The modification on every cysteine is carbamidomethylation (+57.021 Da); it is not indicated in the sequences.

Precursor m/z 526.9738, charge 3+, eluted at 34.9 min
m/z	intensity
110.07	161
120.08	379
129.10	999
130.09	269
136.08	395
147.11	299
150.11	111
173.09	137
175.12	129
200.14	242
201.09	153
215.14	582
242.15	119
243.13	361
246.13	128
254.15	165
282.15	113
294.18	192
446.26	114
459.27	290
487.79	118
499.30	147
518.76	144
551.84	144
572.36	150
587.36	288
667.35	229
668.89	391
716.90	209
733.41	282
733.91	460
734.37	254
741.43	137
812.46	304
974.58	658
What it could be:
  IEYAKPTRLNVFK: 90%
Share of listed intensity explained: 71%; Backbone bonds with an ion: 8 of 12
Matched peaks: 120.08 -> Imm-F | 129.10 -> y(1)-H2O | 130.09 -> y(1)-NH3 | 136.08 -> Imm-Y | 147.11 -> y(1) | 200.14 -> int(AK) | 215.14 -> a(2) | 243.13 -> b(2) | 254.15 -> y(4) 2+ | 294.18 -> y(2) | 446.26 -> y(11) 3+ | 487.79 -> y(8) 2+ | 551.84 -> y(9) 2+ | 587.36 -> y(10) 2+ | 668.89 -> y(11) 2+ | 716.90 -> b(12) 2+ | 733.41 -> y(12) 2+ | 733.91 -> y(12) 2+ isotope | 974.58 -> y(8)

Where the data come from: Species in the dataset: Homo sapiens and Mus musculus. Recorded for this sample: strain: C57BL/6; material: cerebellum; genotype: wild type; extract: whole tissue lysate (8 M urea); method: Orbitrap Exploris 480. The digesting enzyme was trypsin. Peptide fragmentation: HCD.